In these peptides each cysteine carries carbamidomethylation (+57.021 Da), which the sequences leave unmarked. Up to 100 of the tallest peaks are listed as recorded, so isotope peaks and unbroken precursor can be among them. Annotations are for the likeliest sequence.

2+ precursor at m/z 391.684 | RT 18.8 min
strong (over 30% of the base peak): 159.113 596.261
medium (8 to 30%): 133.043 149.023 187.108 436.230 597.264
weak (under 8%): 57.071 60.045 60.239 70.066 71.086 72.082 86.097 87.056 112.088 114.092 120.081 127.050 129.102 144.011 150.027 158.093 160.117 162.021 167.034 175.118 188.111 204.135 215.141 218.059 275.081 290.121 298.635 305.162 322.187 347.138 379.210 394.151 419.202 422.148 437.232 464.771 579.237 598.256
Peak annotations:
a1+: 60.045
imm(V): 72.082
imm(R-NH3): 112.088
imm(F): 120.081
imm(C(cam)): 133.043
y1-NH3+: 158.093
a2+: 159.113
a2+ isotope: 160.117
y1+: 175.118
b2+: 187.108
b2+ isotope: 188.111
internal CG: 218.059
internal CGG: 275.081
y5-NH3++: 290.121
y5++: 298.635
y2-NH3+: 305.162
y2+: 322.187
b3+: 347.138
y3+: 379.210
y4-NH3+: 419.202
internal CGGF: 422.148
y4+: 436.230
y4+ isotope: 437.232
y5-NH3+: 579.237
y5+: 596.261
y5+ isotope: 597.264
Possible identities: {"SVCGGFR": "98%"}
Monoisotopic mass: 781.3541 Da | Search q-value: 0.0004 | Neutral mass: 781.353 Da

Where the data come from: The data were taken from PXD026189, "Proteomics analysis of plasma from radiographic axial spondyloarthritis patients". Origin (species): Homo sapiens. Sample details: material: depleted plasma; time: baseline; treatment: none (pre-treatment); clinical group: axial spondyloarthritis, non-responder. Proteolytic enzyme: trypsin. Spectrometer: Q Exactive HF.